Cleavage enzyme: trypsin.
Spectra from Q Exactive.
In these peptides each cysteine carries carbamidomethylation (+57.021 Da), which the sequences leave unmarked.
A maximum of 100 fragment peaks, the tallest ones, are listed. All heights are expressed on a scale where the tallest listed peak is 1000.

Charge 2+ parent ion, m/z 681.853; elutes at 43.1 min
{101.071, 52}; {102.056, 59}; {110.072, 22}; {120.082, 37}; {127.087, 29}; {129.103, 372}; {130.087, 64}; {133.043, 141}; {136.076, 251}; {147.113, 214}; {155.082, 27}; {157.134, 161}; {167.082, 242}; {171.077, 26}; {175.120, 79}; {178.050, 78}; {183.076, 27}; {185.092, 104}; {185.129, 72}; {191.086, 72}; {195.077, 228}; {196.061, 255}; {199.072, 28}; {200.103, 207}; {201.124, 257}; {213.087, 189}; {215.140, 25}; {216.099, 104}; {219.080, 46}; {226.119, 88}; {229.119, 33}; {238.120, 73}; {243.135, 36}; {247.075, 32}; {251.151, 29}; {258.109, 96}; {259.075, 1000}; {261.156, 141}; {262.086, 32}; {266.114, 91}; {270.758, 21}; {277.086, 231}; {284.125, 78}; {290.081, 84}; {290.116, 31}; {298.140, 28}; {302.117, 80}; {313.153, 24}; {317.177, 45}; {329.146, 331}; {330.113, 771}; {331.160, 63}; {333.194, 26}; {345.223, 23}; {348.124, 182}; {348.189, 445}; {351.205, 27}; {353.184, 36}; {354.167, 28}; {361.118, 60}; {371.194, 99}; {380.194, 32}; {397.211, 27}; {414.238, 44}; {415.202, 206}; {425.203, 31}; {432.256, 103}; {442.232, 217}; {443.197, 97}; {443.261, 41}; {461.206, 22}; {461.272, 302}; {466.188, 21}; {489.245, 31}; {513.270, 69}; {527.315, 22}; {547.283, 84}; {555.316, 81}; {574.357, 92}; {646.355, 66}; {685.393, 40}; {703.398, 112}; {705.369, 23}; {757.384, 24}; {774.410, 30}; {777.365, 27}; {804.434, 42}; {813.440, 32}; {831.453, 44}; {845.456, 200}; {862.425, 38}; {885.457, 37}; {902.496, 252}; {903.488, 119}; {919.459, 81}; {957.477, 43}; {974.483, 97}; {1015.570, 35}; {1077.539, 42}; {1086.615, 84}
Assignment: EM[Oxidation]AIAQEIISNK [very high]
Molecular formula: C57H99N15O21S; Monoisotopic mass: 1361.6861 Da; Share of listed intensity explained: 62%; Bonds covered: 10 of 11; Neutral mass: 1361.691 Da; Residues the ladder does not order: E1-M2
Ion assignments: 101.071: imm Q, 102.056: a1, 129.103: y1-H2O, 130.087: y1-NH3, 147.113: y1, 157.134: int. AI-CO, 185.129: int. AI, 191.086: int. M[Oxidation]A-CO, 200.103: int. AQ, 201.124: int. IS, 213.087: b2-CH4SO, 215.140: int. EI-CO, 219.080: int. M[Oxidation]A, 243.135: int. EI, 258.109: int. QE, 259.075: b2-H2O, 261.156: y2, 277.086: b2, 284.125: b3-CH4SO, 329.146: int. AQE, 330.113: b3-H2O, 331.160: y3-NH3, 348.124: b3, 348.189: y3, 353.184: int. QEI-H2O, 371.194: int. QEI, 397.211: b4-CH4SO, 442.232: int. IAQE, 443.197: b4-H2O, 443.261: y4-H2O, 461.206: b4, 461.272: y4, 574.357: y5, 685.393: y6-H2O, 703.398: y6, 813.440: y7-H2O, 831.453: y7, 885.457: y8-NH3, 902.496: y8, 1015.570: y9, 1086.615: y10